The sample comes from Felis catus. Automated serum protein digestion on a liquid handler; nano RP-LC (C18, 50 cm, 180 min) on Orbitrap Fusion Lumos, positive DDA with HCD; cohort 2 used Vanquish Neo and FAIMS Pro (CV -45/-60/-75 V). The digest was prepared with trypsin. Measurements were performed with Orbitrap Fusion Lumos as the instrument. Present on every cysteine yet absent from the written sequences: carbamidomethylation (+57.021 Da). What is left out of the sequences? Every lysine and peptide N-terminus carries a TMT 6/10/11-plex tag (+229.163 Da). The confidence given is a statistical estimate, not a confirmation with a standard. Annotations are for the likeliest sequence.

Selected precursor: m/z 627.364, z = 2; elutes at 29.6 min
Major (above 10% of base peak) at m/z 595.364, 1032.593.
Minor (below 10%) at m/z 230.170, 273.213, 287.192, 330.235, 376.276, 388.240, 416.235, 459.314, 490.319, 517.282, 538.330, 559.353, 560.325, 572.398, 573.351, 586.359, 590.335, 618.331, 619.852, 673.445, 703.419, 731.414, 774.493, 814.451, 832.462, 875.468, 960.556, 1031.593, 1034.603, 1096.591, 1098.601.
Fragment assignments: y1 = 376.276, b1 = 287.192, b2 = 416.235, b3 = 517.282, b4 = 618.331, b5 = 731.414, y2-CH4SO = 459.314, y3-CH4SO = 572.398, y4-CH4SO = 673.445, y5-CH4SO = 774.493, b6-CH4SO = 814.451, a2 = 388.240, a4 = 590.335, a5 = 703.419, prec-CH4SO++ = 595.364, tag ion = 230.170
Call: GETTLM(+15.99)K 90%
Modified residues: oxidation on M6
Formula: C48[13C]8H98N10[15N]2O17S
Matched intensity: 75%
Cleavages seen: 6 of 6
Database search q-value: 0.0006
Order not shown by the fragments: none